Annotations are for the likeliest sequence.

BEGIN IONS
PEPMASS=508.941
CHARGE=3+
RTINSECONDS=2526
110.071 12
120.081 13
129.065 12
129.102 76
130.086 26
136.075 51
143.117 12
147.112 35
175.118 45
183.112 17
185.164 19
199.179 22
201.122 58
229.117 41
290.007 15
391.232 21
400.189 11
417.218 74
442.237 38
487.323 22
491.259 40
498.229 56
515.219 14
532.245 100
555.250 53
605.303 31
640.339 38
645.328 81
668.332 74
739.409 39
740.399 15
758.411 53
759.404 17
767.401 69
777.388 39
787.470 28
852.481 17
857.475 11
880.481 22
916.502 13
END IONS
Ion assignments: 175.118 [y1+], 417.218 [y3+], 532.245 [y4+], 645.328 [y5+], 758.411 [y6+], 857.475 [y7+], 498.229 [b4+], 555.250 [b5+], 668.332 [b6+], 767.401 [b7+], 880.481 [b8+], 400.189 [y3-NH3+], 515.219 [y4-NH3+], 740.399 [y6-H2O+], 640.339 [a6+], 739.409 [a7+], 201.122 [internal ID-CO], 229.117 [internal ID]
Putative peptide: RPEDGIVLIDQNR
Est. probability: 99%
Elemental formula: C64H109N21O22; Monoisotopic mass: 1523.8056 Da; Observed mass: 1523.801 Da; Residues whose order the peaks leave open: R1-D4, Q11-N12

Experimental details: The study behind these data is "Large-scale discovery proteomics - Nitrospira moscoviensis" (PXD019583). Derived from Nitrospira moscoviensis. The sample: run type: fraction series; strain: M-1; genome: NZ_CP011801.1; material: cells; medium: NOB mineral salts medium with nitrite; setting: membrane bioreactor, steady state; extract: soluble protein fraction, high pH reversed-phase fractionated; fraction: high pH fraction 3. Digestion: trypsin. What were the spectra measured on? Q Exactive.